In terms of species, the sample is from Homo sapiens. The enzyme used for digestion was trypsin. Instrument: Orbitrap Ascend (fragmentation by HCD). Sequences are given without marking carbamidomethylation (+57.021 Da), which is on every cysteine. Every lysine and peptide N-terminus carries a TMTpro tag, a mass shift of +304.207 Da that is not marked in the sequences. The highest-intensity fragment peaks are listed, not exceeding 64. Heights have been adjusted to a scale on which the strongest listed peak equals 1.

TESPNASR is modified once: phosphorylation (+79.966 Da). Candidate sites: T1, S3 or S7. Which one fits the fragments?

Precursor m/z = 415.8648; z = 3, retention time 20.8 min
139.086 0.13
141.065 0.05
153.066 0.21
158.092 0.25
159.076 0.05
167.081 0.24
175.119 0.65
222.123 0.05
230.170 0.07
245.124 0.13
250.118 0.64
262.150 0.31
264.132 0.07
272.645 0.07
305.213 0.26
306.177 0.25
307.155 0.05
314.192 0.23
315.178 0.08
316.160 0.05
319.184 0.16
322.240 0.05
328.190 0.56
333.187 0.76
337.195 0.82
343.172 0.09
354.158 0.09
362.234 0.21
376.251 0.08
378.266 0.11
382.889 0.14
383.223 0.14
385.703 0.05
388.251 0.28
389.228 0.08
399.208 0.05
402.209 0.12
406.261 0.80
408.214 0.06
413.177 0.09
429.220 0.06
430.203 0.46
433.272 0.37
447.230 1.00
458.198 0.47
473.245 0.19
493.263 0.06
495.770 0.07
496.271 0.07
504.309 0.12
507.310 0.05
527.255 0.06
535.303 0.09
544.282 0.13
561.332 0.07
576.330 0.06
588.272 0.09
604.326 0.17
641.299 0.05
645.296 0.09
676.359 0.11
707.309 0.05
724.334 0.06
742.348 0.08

b(1) at 406.261 and b(2) at 535.303 can be matched with the modification on S3, but not with it on T1. The observation of y(2) at 262.150, y(3) at 333.187 and y(4) at 447.230 is consistent with S3 and inconsistent with S7. It is on S3, making the peptide TES[Phospho]PNASR.

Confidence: 0.99
What each peak is:
447.230  y(4)
406.261  b(1)
333.187  y(3)
175.119  y(1)
430.203  y(4)-NH3
262.150  y(2)
305.213  whole tag
158.092  y(1)-NH3
604.326  b(3)-H3PO4
245.124  y(2)-NH3
544.282  y(5)
378.266  a(1)
535.303  b(2)
315.178  y(3)-H2O
742.348  y(7)-H3PO4
272.645  y(5)^2+
264.132  y(5)-NH3^2+
429.220  y(4)-H2O
527.255  y(5)-NH3
316.160  y(3)-NH3
507.310  a(2)
159.076  internal AS
307.155  y(6)-H3PO4^2+
141.065  internal AS-H2O